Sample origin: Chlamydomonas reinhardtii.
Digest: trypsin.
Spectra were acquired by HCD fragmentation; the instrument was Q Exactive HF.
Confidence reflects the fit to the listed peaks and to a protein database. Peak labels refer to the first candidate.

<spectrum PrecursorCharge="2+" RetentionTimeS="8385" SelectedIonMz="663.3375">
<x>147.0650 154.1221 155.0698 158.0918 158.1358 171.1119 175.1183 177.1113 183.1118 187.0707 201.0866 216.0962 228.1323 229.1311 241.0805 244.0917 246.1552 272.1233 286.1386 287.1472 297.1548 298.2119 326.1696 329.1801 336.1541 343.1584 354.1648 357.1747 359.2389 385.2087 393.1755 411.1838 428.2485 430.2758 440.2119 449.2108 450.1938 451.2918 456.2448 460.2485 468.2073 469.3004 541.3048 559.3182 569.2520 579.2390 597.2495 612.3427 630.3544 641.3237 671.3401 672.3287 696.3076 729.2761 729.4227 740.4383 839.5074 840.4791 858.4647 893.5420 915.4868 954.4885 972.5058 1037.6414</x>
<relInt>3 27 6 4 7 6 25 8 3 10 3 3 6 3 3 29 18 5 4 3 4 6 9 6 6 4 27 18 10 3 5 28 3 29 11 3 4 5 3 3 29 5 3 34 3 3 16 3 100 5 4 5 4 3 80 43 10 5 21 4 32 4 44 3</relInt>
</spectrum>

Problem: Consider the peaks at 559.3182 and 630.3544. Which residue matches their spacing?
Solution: The distance between the peaks is 71.0362, which fits the residue mass of alanine (A), 71.0371.

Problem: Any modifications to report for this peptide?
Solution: Yes. To be listed: cyclisation to pyroglutamate on the N-terminus.

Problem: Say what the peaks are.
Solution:
- 630.3544: y6
- 729.4227: y7
- 972.5058: y10
- 559.3182: y5
- 915.4868: y9
- 244.0917: internal GGE
- 430.2758: y4
- 468.2073: b5
- 411.1838: b4
- 354.1648: b3
- 175.1183: y1
- 858.4647: y8
- 246.1552: y2
- 357.1747: internal ELGG
- 597.2495: b6
- 440.2119: a5
- 187.0707: internal GE
- 359.2389: y3
- 326.1696: a3
- 171.1119: internal LG
- 336.1541: b3-H2O
- 228.1323: internal LGG
- 393.1755: b4-H2O
- 272.1233: internal AEA
- 286.1386: internal GEV
- 954.4885: y10-H2O
- 158.0918: y1-NH3
- 343.1584: internal GGEV
- 450.1938: b5-H2O
- 579.2390: b6-H2O
- 569.2520: a6
- 241.0805: b2
- 229.1311: y2-NH3
- 201.0866: internal AE
- 385.2087: internal AEAL
- 612.3427: y6-H2O
- 541.3048: y5-H2O

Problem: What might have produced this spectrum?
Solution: [-17.0265]-QELGGEVAEALAR
Estimated confidence: confident, 99%

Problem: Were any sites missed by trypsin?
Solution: None were missed.

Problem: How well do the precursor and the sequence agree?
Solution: Taking 663.3384 as the calculated m/z, the error equals -1.4 ppm.